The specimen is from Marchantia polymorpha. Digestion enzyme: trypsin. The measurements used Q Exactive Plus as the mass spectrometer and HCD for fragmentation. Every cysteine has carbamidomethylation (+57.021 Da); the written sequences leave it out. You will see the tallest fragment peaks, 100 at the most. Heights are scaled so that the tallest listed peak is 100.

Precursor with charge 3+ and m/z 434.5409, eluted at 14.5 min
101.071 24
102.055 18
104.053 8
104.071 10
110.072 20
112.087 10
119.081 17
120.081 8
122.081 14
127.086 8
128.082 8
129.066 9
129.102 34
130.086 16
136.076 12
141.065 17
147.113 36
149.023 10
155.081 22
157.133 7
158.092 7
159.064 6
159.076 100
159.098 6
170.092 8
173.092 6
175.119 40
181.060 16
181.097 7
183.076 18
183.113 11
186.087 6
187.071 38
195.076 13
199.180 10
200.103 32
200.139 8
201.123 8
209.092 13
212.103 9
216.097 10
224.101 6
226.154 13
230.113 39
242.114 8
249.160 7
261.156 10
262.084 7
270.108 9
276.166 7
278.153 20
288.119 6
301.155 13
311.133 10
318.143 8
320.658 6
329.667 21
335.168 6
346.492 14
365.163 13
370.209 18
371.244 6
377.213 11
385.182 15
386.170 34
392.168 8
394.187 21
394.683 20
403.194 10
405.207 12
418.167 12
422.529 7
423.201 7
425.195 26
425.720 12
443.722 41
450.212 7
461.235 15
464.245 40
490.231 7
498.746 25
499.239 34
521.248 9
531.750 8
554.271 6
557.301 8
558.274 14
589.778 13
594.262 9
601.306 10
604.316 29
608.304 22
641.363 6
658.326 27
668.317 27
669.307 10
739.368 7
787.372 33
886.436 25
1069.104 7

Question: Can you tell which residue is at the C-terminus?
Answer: Arginine, R.

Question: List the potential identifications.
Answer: DATQVEGHSTTR (99%)

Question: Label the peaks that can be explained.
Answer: 101.071: imm. Q, 102.055: imm. E, 110.072: imm. H, 112.087: imm. R-NH3, 158.092: y1-NH3, 159.076: a2, 175.119: y1, 187.071: b2, 270.108: b3-H2O, 276.166: y2, 288.119: b3, 301.155: y5++, 320.658: y6-H2O++, 329.667: y6++, 377.213: y3, 385.182: y7-H2O++, 394.187: y7++, 423.201: internal VEGH, 443.722: y8++, 464.245: y4, 498.746: y9-H2O++, 499.239: y9-NH3++, 558.274: y10++, 601.306: y5, 658.326: y6, 787.372: y7, 886.436: y8

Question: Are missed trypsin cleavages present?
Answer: The peptide contains none.

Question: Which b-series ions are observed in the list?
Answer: b2 and b3.

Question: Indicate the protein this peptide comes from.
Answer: Glucosidase 2 subunit beta (Mp_7g05650, A0AAF6BWG9), residues 459 to 470; number of other genes with the same peptide: 1.

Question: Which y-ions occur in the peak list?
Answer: y1, y2, y3, y4, y5, y6, y7, y8 and y10.